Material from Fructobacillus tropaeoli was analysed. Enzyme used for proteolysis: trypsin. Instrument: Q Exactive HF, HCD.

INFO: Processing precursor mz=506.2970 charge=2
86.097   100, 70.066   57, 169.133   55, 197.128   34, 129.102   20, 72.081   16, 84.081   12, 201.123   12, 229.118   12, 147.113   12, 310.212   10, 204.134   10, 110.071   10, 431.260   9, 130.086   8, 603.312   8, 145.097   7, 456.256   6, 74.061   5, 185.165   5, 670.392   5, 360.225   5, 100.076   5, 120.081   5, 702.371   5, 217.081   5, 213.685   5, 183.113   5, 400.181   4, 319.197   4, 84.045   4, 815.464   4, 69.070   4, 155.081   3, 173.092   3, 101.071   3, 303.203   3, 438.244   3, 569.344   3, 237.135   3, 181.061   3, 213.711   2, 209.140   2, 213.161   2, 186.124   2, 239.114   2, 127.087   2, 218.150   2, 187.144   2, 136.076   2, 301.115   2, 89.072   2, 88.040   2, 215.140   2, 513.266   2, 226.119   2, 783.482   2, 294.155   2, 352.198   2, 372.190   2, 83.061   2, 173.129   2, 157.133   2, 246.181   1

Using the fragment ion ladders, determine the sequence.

From precursor m/z 506.2970 and charge 2+, the neutral mass comes to 1010.579 Da.

y ladder, read from the C-terminal end, beginning with water plus a proton (19.018):
y1 147.113: +128.095 = K
y2 204.134: +57.021 = G
y3 303.203: +99.069 = V
y4 360.225: +57.022 = G
y5 431.260: +71.035 = A
y7 603.312: +172.052 = perhaps D + G (order unknown)
y8 702.371: +99.059 = V
y9 815.464: +113.093 = L/I
Step from the last y ion to MH+: 196.12 = perhaps P + V (order unknown)

Reading the b ions from the N-terminus, with a proton (1.007) as the start:
b2 197.128: +196.121 = perhaps P + V (order unknown)
b3 310.212: +113.084 = L/I

Sequence with mass gaps: [196.121 Da]LV[172.052 Da]AGVGK. Read L as L or I.

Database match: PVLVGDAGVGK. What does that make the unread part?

PV weighs 196.121, for the gap of 196.121.
GD weighs 172.048, for the gap of 172.052.
Calculated mass 1010.576 Da; observed 1010.579 Da.

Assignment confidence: 0.99
Peak labels:
- 86.097: imm(L/I)
- 70.066: imm(P)
- 169.133: a2+
- 197.128: b2+
- 129.102: y1-H2O+
- 72.081: imm(V)
- 84.081: imm(K-NH3)
- 147.113: y1+
- 310.212: b3+
- 204.134: y2+
- 431.260: y5+
- 130.086: y1-NH3+
- 603.312: y7+
- 185.165: int. VL-CO
- 360.225: y4+
- 702.371: y8+
- 815.464: y9+
- 303.203: y3+
- 213.161: int. VL
- 186.124: y2-H2O+
- 301.115: int. GDAG
- 88.040: imm(D)